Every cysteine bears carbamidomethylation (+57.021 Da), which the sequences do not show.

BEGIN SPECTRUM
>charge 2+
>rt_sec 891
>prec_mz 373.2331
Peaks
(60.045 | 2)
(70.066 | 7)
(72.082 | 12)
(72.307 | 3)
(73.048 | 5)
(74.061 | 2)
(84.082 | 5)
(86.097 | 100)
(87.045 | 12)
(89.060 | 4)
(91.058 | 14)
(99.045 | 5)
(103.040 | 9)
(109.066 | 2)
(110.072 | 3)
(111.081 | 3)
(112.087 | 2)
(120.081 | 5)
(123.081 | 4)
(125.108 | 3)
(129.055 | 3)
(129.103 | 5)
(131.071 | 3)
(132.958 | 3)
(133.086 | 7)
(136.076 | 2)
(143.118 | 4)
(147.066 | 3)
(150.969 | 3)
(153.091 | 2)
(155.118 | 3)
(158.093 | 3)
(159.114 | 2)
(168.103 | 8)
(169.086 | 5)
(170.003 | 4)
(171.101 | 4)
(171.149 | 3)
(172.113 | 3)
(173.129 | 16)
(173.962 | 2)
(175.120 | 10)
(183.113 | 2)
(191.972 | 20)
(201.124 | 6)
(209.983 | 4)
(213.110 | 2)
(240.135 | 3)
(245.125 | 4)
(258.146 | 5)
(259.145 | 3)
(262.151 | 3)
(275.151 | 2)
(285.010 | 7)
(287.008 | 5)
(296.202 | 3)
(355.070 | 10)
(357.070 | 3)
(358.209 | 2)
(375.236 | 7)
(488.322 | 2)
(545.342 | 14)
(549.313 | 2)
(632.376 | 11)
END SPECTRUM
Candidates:
- LSGLLSR (secure)
Modified residues: none; Formula: C32H60N10O10; Backbone bonds with an ion: 6 of 6; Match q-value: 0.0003; Protein: Protein translocase subunit SecA (secA, A0A0K2G7Q5); Residues: 466-472; Organism: Nitrospira moscoviensis
Interpreted peaks: {"immonium S": 60.05, "immonium L/I": 86.10, "immonium R-NH3": 112.09, "y1-NH3": 158.09, "a2": 173.13, "y1": 175.12, "b2-H2O": 183.11, "b2": 201.12, "b3-H2O": 240.14, "y2-NH3": 245.13, "b3": 258.15, "y2": 262.15, "y3-NH3": 358.21, "y3": 375.24, "y4": 488.32, "y5": 545.34, "y6": 632.38}

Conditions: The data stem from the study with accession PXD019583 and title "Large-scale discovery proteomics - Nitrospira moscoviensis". Sample species: Nitrospira moscoviensis. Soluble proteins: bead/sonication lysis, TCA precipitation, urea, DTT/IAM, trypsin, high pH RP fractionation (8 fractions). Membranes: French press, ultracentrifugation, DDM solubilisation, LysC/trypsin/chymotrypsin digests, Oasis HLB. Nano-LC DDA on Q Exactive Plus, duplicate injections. Experimental condition: strain: M-1; genome: NZ_CP011801.1; material: cells; medium: NOB mineral salts medium with nitrite; setting: membrane bioreactor, steady state; extract: membrane protein fraction (DDM solubilised). Protein cleavage by trypsin.